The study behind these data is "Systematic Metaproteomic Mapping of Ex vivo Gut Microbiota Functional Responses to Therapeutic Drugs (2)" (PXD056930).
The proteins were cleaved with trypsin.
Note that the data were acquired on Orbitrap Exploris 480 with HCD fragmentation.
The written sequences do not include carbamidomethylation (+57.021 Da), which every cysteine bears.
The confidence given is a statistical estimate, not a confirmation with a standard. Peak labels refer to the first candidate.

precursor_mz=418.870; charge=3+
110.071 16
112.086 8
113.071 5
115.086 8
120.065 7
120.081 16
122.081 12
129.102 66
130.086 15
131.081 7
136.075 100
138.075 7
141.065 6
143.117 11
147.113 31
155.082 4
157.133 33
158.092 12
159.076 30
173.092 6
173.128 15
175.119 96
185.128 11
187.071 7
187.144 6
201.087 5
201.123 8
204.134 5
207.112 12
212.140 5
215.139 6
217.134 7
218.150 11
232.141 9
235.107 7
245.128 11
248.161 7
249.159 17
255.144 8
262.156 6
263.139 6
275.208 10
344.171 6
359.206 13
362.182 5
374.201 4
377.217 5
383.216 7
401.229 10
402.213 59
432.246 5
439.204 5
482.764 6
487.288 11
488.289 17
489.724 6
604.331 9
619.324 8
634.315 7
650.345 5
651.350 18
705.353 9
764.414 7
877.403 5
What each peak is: 147.113 -> y1 +K | 634.315 -> y5 | 705.353 -> y6 +A | 877.403 -> y8 +GD | 439.204 -> y8^2 | 489.724 -> y9^2 +T | 129.102 -> y1-H2O | 130.086 -> y1-NH3 | 344.171 -> y6-H2O^2 | 249.159 -> a2 | 112.086 -> Imm-R-NH3 | 136.075 -> Imm-Y
Best candidate: YITGDASDREK
Probability correct: 99%
Modifications: none; Elemental formula: C52H83N15O21; Explained intensity: 30%; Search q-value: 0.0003; Stretches of unproven order: Y1-I2, G4-D5, S7-E10